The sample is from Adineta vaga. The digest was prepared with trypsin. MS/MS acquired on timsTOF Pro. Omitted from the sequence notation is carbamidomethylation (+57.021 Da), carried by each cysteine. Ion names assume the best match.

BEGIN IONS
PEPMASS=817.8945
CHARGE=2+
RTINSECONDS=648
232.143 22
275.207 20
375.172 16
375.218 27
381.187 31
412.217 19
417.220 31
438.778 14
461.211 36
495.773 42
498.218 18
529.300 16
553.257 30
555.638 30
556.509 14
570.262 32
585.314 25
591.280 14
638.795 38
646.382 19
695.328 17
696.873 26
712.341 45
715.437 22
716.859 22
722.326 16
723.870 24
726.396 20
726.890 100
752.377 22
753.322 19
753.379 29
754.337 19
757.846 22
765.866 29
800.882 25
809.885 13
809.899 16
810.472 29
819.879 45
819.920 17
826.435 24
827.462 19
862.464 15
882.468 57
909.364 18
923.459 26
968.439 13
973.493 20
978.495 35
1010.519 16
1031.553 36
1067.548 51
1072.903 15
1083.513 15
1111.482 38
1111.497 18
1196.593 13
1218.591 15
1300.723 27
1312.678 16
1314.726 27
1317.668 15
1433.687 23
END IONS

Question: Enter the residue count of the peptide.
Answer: Length: 16 residues.

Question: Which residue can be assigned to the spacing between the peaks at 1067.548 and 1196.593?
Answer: The observed gap, 129.045, agrees with the residue mass of glutamate (E), 129.043.

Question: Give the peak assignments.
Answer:
y2 +GR 232.143
y7 712.341
y9 +GL 882.468
y10 +Q 1010.519
y11 +G 1067.548
y12 +E 1196.593
y14^2+ +HI 723.870
y15^2+ +G 752.377
b9 923.459
y7-NH3 695.328
b15-NH3^2+ 722.326

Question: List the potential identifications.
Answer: {"MGHIEGQGLGAHSQGR": "confident, 99%"}

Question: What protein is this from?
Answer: Cap-specific mRNA (nucleoside-2'-O-)-methyltransferase 2 (XAT740_LOCUS45489, A0A815ZAM7, Adineta ricciae), residues 553 to 568; it is shared, with other genes numbering 1.